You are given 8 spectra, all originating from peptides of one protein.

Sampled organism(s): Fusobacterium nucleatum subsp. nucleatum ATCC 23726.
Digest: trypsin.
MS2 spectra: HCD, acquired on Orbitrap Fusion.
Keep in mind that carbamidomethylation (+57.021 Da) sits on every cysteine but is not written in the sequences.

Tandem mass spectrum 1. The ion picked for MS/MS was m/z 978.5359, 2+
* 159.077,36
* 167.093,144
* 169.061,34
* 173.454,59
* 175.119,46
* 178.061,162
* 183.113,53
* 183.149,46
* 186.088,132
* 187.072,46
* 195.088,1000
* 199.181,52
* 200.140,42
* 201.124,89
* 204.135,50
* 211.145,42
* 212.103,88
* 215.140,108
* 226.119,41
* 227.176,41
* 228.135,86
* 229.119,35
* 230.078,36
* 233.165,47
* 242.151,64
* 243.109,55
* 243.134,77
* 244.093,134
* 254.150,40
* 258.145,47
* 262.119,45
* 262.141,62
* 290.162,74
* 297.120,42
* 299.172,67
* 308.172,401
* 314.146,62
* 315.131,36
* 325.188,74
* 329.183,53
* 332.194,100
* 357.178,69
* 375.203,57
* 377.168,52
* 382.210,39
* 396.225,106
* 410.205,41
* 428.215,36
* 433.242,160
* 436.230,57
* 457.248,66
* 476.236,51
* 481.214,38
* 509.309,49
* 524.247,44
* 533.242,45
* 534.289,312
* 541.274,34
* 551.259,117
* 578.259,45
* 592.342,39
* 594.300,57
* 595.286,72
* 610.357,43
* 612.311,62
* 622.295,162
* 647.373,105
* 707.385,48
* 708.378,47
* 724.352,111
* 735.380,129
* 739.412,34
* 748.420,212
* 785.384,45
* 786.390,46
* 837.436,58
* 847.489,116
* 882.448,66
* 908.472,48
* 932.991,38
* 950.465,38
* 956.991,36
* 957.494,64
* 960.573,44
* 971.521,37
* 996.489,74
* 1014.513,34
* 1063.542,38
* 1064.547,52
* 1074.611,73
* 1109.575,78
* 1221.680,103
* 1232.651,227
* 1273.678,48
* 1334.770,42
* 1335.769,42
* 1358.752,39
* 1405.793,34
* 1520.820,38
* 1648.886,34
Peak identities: 332.194 (y(3)) | 433.242 (y(4)) | 534.289 (y(5)) | 647.373 (y(6)) | 748.420 (y(7)) | 847.489 (y(8)) | 960.573 (y(9)) | 1074.611 (y(10)) | 1221.680 (y(11)) | 1334.770 (y(12)) | 1520.820 (y(14)) | 1648.886 (y(15)) | 195.088 (b(2)) | 308.172 (b(3)) | 436.230 (b(4)) | 551.259 (b(5)) | 622.295 (b(6)) | 735.380 (b(7)) | 882.448 (b(8)) | 996.489 (b(9)) | 1109.575 (b(10)) | 258.145 (y(2)-NH3) | 290.162 (b(3)-H2O) | 533.242 (b(5)-H2O) | 167.093 (a(2)) | 594.300 (a(6)) | 707.385 (a(7)) | 159.077 (int(TG)) | 183.113 (int(VT-H2O)) | 186.088 (int(GQ)) | 187.072 (int(DA)) | 200.140 (int(NI-CO)) | 201.124 (int(VT)) | 215.140 (int(TI)) | 228.135 (int(NI)) | 242.151 (int(IQ)) | 244.093 (int(QD)) | 262.119 (int(FN)) | 315.131 (int(QDA)) | 357.178 (int(IQD)) | 375.203 (int(LFN)) | 428.215 (int(IQDA)) | 1335.769 (y(12) isotope)
Peptide matches:
  GHIQDALFNIVTITTGQK [99%]

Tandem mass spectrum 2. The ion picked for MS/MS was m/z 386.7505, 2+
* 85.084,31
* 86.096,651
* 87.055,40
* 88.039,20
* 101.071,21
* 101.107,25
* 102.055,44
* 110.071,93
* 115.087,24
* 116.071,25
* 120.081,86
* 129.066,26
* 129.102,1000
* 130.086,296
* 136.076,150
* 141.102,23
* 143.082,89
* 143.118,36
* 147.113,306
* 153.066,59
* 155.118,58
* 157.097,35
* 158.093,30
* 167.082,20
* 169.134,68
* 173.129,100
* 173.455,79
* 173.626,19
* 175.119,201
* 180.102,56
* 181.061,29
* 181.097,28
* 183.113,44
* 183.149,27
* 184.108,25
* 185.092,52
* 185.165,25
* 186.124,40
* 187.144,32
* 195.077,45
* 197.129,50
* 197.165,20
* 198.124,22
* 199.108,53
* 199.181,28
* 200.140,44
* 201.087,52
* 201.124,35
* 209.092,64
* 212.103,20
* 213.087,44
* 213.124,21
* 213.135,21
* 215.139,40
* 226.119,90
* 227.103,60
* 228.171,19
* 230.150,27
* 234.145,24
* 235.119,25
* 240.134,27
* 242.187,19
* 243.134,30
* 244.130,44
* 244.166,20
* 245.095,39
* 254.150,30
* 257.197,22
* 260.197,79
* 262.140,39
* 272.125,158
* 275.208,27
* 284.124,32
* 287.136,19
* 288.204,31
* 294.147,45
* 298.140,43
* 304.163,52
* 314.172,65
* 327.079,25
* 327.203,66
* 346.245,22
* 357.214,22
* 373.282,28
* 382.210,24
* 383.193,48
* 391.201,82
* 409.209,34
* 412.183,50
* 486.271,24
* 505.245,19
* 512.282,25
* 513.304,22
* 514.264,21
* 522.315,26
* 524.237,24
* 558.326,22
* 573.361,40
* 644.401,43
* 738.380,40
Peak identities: 147.113 (y(1)) | 260.197 (y(2)) | 373.282 (y(3)) | 573.361 (y(5)) | 644.401 (y(6)) | 200.140 (b(2)) | 513.304 (b(5)) | 129.102 (y(1)-H2O) | 130.086 (y(1)-NH3) | 242.187 (y(2)-H2O) | 183.113 (b(2)-NH3) | 254.150 (b(3)-NH3) | 382.210 (b(4)-H2O) | 383.193 (b(4)-NH3) | 101.107 (a(1)) | 272.125 (int(AAE)) | 314.172 (int(AEL)) | 86.096 (imm L/I) | 102.055 (imm E)
Peptide matches:
  KAAELLK [98%]

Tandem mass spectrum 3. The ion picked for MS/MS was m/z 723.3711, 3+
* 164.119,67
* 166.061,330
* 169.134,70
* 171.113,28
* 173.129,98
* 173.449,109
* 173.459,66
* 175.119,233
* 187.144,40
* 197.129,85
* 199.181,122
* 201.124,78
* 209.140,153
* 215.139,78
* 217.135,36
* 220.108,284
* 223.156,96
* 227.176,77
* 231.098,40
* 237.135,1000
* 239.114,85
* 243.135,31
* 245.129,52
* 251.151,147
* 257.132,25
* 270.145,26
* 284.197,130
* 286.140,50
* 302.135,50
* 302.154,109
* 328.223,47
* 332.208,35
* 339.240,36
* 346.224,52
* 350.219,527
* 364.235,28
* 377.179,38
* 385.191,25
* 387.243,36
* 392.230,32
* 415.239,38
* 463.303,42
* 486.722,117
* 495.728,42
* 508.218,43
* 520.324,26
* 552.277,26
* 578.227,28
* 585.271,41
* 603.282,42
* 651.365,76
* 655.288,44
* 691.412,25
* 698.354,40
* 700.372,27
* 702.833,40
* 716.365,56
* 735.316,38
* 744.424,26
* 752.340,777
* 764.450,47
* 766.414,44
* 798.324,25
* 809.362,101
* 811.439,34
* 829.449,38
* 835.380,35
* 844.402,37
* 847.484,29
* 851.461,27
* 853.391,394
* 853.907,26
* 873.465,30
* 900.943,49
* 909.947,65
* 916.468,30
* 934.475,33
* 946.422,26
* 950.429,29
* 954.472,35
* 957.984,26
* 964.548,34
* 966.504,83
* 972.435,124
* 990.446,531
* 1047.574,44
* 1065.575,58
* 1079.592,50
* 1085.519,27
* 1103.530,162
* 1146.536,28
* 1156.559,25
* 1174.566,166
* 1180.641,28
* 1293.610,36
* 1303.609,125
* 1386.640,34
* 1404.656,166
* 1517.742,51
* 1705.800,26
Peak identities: 175.119 (y(1)) | 377.179 (y(3)) | 508.218 (y(4)) | 655.288 (y(5)) | 752.340 (y(6)) | 853.391 (y(7)) | 990.446 (y(8)) | 495.728 (y(8) 2+) | 1103.530 (y(9)) | 1174.566 (y(10)) | 1303.609 (y(11)) | 1404.656 (y(12)) | 702.833 (y(12) 2+) | 1517.742 (y(13)) | 1705.800 (y(15)) | 909.947 (y(16) 2+) | 237.135 (b(2)) | 350.219 (b(3)) | 463.303 (b(4)) | 520.324 (b(5)) | 651.365 (b(6)) | 764.450 (b(7)) | 1065.575 (b(10)) | 735.316 (y(6)-NH3) | 835.380 (y(7)-H2O) | 972.435 (y(8)-H2O) | 486.722 (y(8)-H2O 2+) | 1085.519 (y(9)-H2O) | 1156.559 (y(10)-H2O) | 1386.640 (y(12)-H2O) | 844.402 (y(15)-H2O 2+) | 900.943 (y(16)-H2O 2+) | 957.984 (y(17)-NH3 2+) | 332.208 (b(3)-H2O) | 847.484 (b(8)-H2O) | 1047.574 (b(10)-H2O) | 209.140 (a(2)) | 171.113 (int(LG)) | 187.144 (int(LT-CO)) | 197.129 (int(LT-H2O)) | 199.181 (int(LL-CO)) | 215.139 (int(LT)) | 217.135 (int(ML-CO)) | 223.156 (int(HL-CO)) | 227.176 (int(LL)) | 231.098 (int(TE)) | 239.114 (int(HT)) | 245.129 (int(ML)) | 251.151 (int(HL)) | 284.197 (int(LLG)) | 302.135 (int(TEA)) | 302.154 (int(LGM)) | 364.235 (int(HLL)) | 415.239 (int(LLGM)) | 578.227 (int(PFMSD))
Peptide matches:
  VHLLGMLTEAIHTPFMSDR [99%]

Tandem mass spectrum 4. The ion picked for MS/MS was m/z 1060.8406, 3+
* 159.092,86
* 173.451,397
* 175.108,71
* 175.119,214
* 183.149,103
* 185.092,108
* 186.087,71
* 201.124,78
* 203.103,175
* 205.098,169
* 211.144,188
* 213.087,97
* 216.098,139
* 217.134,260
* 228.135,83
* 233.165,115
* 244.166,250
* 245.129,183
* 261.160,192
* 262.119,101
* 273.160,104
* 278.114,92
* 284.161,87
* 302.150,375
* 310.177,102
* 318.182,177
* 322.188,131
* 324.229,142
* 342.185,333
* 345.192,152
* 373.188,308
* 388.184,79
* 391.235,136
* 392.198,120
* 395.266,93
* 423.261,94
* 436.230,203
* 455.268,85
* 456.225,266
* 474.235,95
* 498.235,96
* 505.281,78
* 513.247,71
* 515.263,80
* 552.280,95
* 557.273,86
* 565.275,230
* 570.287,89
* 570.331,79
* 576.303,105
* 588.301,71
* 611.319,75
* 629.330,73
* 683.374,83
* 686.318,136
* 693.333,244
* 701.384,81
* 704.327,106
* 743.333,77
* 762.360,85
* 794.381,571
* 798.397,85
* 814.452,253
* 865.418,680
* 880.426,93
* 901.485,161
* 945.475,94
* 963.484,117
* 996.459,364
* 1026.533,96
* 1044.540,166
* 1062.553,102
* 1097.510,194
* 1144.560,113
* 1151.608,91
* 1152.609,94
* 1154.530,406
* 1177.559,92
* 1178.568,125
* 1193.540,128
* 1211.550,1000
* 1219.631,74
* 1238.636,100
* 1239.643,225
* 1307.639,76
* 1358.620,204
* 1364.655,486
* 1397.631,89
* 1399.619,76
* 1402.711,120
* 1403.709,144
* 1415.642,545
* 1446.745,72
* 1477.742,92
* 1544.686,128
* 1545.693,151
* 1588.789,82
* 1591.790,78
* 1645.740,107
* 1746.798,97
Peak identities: 175.119 (y(1)) | 322.188 (y(2)) | 436.230 (y(3)) | 565.275 (y(4)) | 693.333 (y(5)) | 794.381 (y(6)) | 865.418 (y(7)) | 996.459 (y(8)) | 1097.510 (y(9)) | 1154.530 (y(10)) | 1211.550 (y(11)) | 1358.620 (y(12)) | 1415.642 (y(13)) | 1544.686 (y(14)) | 1645.740 (y(15)) | 203.103 (b(2)) | 388.184 (b(4)) | 588.301 (b(6)) | 701.384 (b(7)) | 963.484 (b(9)) | 1062.553 (b(10)) | 1193.540 (y(11)-H2O) | 1397.631 (y(13)-H2O) | 185.092 (b(2)-H2O) | 570.287 (b(6)-H2O) | 683.374 (b(7)-H2O) | 798.397 (b(8)-H2O) | 945.475 (b(9)-H2O) | 1044.540 (b(10)-H2O) | 175.108 (a(2)) | 186.087 (int(GQ)) | 201.124 (int(SL)) | 205.098 (int(FG)) | 216.098 (int(QS)) | 217.134 (int(PF-CO)) | 245.129 (int(PF)) | 262.119 (int(NF)) | 302.150 (int(PFG)) | 373.188 (int(PFGA)) | 474.235 (int(PFGAT)) | 1545.693 (y(14) isotope)
Peptide matches:
  TTGQSLLDFVPFGATTEGFGGTMATQENFR [99%]

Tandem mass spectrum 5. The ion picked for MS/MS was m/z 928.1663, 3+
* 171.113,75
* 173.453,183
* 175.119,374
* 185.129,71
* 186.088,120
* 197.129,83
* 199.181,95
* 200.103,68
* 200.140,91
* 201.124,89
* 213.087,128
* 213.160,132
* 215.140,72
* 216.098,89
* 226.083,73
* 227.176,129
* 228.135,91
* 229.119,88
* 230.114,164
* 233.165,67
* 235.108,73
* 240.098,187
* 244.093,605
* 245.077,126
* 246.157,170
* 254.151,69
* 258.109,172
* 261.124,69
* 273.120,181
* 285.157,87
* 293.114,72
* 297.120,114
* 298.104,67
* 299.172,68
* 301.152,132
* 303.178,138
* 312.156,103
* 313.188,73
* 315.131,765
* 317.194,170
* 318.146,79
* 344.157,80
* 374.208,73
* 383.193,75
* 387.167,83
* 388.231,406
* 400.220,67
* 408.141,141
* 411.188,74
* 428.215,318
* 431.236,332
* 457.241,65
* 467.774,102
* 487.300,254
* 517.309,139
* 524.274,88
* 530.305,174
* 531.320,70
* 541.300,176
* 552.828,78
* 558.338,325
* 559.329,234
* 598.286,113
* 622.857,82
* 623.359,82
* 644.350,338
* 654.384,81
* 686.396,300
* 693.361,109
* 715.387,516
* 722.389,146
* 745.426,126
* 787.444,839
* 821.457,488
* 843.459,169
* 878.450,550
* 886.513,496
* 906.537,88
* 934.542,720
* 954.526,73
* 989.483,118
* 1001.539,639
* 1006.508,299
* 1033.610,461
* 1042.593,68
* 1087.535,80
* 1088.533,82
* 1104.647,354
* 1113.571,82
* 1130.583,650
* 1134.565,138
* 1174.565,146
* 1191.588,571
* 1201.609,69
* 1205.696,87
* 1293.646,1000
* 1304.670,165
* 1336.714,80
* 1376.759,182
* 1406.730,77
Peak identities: 175.119 (y(1)) | 246.157 (y(2)) | 317.194 (y(3)) | 388.231 (y(4)) | 487.300 (y(5)) | 558.338 (y(6)) | 686.396 (y(7)) | 787.444 (y(8)) | 886.513 (y(9)) | 1001.539 (y(10)) | 1130.583 (y(11)) | 1293.646 (y(12)) | 1406.730 (y(13)) | 559.329 (b(5)) | 722.389 (b(6)) | 821.457 (b(7)) | 934.542 (b(8)) | 467.774 (b(8) 2+) | 1033.610 (b(9)) | 517.309 (b(9) 2+) | 1104.647 (b(10)) | 552.828 (b(10) 2+) | 1205.696 (b(11)) | 1376.759 (b(13)) | 745.426 (b(14) 2+) | 622.857 (b(12)-H2O 2+) | 171.113 (int(VA)) | 200.103 (int(QA)) | 200.140 (int(NI-CO)) | 201.124 (int(VT)) | 213.160 (int(VI)) | 228.135 (int(NI)) | 230.114 (int(TQ)) | 245.077 (int(ED)) | 261.124 (int(PY)) | 273.120 (int(TGN)) | 285.157 (int(GNI)) | 293.114 (int(YE)) | 299.172 (int(QAV)) | 301.152 (int(TQA)) | 313.188 (int(AVAA)) | 318.146 (int(GPY)) | 344.157 (int(ATGN)) | 374.208 (int(PYI)) | 400.220 (int(VTQA)) | 408.141 (int(YED)) | 623.359 (b(12)-H2O 2+ isotope)
Peptide matches:
  KGPYIYVIVATGNIYEDVTQAVAAAR [99%]

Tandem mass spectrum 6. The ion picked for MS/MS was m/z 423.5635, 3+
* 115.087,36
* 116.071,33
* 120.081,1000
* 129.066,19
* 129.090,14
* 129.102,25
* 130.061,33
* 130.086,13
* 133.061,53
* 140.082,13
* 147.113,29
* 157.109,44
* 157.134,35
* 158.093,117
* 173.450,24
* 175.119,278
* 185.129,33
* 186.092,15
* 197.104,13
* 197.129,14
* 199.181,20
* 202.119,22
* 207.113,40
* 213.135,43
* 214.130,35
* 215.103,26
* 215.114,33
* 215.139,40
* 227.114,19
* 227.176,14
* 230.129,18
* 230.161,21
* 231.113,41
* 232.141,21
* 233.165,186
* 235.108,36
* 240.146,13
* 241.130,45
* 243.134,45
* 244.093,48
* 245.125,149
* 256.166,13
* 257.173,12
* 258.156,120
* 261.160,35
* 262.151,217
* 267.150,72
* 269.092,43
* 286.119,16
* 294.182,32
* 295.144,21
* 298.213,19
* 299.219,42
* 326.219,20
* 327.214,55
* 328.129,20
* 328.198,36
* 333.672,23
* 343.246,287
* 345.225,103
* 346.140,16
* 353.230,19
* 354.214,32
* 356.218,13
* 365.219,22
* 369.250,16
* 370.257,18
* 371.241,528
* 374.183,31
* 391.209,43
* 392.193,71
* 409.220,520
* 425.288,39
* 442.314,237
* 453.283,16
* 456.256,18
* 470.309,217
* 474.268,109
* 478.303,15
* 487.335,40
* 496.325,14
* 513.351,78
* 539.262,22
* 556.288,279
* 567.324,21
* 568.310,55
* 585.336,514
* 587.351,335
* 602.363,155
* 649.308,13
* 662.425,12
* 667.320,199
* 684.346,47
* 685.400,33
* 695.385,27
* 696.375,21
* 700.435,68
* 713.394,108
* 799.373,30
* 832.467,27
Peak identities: 175.119 (y(1)) | 262.151 (y(2)) | 409.220 (y(3)) | 556.288 (y(4)) | 684.346 (y(5)) | 799.373 (y(6)) | 258.156 (b(2)) | 371.241 (b(3)) | 470.309 (b(4)) | 585.336 (b(5)) | 713.394 (b(6)) | 157.109 (y(1)-H2O) | 158.093 (y(1)-NH3) | 245.125 (y(2)-NH3) | 391.209 (y(3)-H2O) | 392.193 (y(3)-NH3) | 539.262 (y(4)-NH3) | 667.320 (y(5)-NH3) | 333.672 (y(5)-H2O 2+) | 240.146 (b(2)-H2O) | 241.130 (b(2)-NH3) | 353.230 (b(3)-H2O) | 354.214 (b(3)-NH3) | 453.283 (b(4)-NH3) | 567.324 (b(5)-H2O) | 568.310 (b(5)-NH3) | 695.385 (b(6)-H2O) | 696.375 (b(6)-NH3) | 230.161 (a(2)) | 343.246 (a(3)) | 442.314 (a(4)) | 685.400 (a(6)) | 197.129 (int(TL-H2O)) | 207.113 (int(FS-CO)) | 215.103 (int(VD)) | 215.139 (int(TL)) | 235.108 (int(FS)) | 244.093 (int(DQ)) | 267.150 (int(FF-CO)) | 295.144 (int(FF)) | 120.081 (imm F)
Peptide matches:
  RTLVDQFFSR [99%]

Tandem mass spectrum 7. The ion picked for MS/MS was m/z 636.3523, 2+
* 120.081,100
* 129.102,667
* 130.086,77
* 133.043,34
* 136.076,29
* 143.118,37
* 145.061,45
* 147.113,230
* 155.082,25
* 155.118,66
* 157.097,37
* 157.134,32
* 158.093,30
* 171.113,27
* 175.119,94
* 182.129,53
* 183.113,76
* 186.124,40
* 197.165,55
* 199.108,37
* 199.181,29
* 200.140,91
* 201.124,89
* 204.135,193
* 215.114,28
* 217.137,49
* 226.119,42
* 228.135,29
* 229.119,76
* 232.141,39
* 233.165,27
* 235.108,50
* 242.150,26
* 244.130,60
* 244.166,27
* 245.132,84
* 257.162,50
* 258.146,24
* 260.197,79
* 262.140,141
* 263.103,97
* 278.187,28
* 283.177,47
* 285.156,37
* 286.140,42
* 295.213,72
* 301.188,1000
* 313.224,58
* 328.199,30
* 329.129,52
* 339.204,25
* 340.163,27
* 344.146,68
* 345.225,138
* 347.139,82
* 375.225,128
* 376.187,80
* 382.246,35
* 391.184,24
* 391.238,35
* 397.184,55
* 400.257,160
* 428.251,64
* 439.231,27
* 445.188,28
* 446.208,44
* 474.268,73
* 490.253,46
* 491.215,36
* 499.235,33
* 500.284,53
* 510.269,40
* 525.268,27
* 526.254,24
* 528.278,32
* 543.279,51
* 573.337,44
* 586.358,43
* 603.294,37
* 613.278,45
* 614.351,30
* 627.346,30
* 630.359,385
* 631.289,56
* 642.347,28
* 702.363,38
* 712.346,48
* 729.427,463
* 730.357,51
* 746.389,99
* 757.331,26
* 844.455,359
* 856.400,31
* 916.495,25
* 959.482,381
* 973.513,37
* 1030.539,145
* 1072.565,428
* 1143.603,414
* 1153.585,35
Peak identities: 175.119 (y(1)) | 232.141 (y(2)) | 345.225 (y(3)) | 474.268 (y(4)) | 573.337 (y(5)) | 630.359 (y(6)) | 729.427 (y(7)) | 844.455 (y(8)) | 959.482 (y(9)) | 1072.565 (y(10)) | 1143.603 (y(11)) | 200.140 (b(2)) | 313.224 (b(3)) | 428.251 (b(4)) | 543.279 (b(5)) | 642.347 (b(6)) | 158.093 (y(1)-NH3) | 215.114 (y(2)-NH3) | 328.199 (y(3)-NH3) | 528.278 (y(10)-NH3 2+) | 182.129 (b(2)-H2O) | 183.113 (b(2)-NH3) | 295.213 (b(3)-H2O) | 525.268 (b(5)-H2O) | 526.254 (b(5)-NH3) | 614.351 (a(6)) | 627.346 (precursor-H2O 2+) | 286.140 (int(GVE)) | 344.146 (int(LDD))
Peptide matches:
  KALDDVGVELGR [99%]
Probable co-eluting peptide: SGVGGGICSVVPGK (2+, m/z 637.33): 145.061 (b(2)) | 147.113 (y(1)) | 204.135 (y(2)) | 244.130 (b(3)) | 301.188 (y(3)) | 400.257 (y(4)) | 586.358 (y(6)) | 746.389 (y(7)) | 916.495 (y(9)) | 973.513 (y(10)) | 1030.539 (y(11))

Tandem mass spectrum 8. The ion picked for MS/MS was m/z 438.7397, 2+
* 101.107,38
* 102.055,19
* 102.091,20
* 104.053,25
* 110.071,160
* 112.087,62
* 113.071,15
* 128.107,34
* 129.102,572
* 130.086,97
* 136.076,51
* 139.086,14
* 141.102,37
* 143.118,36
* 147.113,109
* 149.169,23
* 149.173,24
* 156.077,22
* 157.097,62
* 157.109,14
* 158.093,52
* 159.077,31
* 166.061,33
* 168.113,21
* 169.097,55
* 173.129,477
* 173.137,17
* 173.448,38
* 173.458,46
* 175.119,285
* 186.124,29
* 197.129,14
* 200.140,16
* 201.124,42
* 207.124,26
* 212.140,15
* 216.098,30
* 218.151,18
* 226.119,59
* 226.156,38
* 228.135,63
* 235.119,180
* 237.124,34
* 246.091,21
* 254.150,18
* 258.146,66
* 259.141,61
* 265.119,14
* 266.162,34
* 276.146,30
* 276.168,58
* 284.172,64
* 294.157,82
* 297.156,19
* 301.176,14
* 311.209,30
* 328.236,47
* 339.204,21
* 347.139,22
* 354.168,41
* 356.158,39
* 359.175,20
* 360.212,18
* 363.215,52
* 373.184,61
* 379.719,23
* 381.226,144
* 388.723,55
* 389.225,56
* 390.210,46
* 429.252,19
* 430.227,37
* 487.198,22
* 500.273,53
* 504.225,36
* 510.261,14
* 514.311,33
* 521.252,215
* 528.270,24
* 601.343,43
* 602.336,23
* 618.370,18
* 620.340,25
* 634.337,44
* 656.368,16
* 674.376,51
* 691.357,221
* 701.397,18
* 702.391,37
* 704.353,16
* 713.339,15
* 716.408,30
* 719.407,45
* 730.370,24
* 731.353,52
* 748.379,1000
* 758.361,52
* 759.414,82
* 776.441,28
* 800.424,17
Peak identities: 175.119 (y(1)) | 276.168 (y(2)) | 390.210 (y(3)) | 521.252 (y(4)) | 634.337 (y(5)) | 691.357 (y(6)) | 748.379 (y(7)) | 186.124 (b(2)) | 157.109 (y(1)-H2O) | 158.093 (y(1)-NH3) | 259.141 (y(2)-NH3) | 373.184 (y(3)-NH3) | 504.225 (y(4)-NH3) | 730.370 (y(7)-H2O) | 731.353 (y(7)-NH3) | 168.113 (b(2)-H2O) | 169.097 (b(2)-NH3) | 226.119 (b(3)-NH3) | 339.204 (b(4)-NH3) | 101.107 (a(1)) | 430.227 (precursor-NH3 2+) | 228.135 (int(GGI)) | 347.139 (int(MNT)) | 359.175 (int(IMN)) | 104.053 (imm M) | 112.087 (imm R-NH3)
Peptide matches:
  KGGIMNTR [99%]

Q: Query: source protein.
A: Lysine 5,6-aminomutase alpha subunit (FN1863, Q8RHX7).

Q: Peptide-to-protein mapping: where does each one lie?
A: KGPYIYVIVATGNIYEDVTQAVAAAR (149-174), TTGQSLLDFVPFGATTEGFGGTMATQENFR (185-214), KALDDVGVELGR (218-229), RTLVDQFFSR (274-283), GHIQDALFNIVTITTGQK (385-402), VHLLGMLTEAIHTPFMSDR (403-421), KGGIMNTR (446-453), KAAELLK (460-466).

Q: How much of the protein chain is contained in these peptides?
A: The protein has 518 residues and they cover 130 of them (25%).